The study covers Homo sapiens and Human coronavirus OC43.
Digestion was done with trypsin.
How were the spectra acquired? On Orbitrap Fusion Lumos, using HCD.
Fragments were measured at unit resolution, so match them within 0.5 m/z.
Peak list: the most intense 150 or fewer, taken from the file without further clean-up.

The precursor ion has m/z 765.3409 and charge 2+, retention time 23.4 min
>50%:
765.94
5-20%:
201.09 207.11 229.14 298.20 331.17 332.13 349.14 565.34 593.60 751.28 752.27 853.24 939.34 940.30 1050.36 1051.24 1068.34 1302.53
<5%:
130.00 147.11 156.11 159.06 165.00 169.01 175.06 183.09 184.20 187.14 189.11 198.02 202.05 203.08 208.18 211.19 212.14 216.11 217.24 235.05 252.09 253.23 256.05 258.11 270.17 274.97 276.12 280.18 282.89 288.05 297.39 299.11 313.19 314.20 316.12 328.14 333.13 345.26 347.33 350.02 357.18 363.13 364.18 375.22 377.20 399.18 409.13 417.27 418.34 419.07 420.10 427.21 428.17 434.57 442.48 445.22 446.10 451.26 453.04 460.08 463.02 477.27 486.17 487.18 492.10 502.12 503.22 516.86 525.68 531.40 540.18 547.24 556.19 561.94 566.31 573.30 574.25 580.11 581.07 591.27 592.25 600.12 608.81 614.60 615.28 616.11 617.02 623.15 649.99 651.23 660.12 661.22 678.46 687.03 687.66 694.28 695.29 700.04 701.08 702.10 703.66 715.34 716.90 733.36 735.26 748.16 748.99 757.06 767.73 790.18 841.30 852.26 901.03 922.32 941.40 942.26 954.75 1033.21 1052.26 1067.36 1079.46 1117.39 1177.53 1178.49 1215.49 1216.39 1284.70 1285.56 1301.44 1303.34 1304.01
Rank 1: SIDFEDITSMDTR, probability 90%
Molecular formula: C63H100N16O26S
Monoisotopic mass: 1528.6715 Da
Precursor error: -2.8 ppm
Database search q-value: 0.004
Residues whose order the peaks leave open: S1-I2, E5-D11
Peaks accounted for: 175.06 y1, 183.09 b2-H2O, 201.09 b2, 258.11 y2-H2O, 276.12 y2, 288.05 a3, 298.20 b3-H2O, 316.12 b3, 445.22 b4-H2O, 574.25 b5-H2O, 591.27 y5-H2O, 1067.36 y9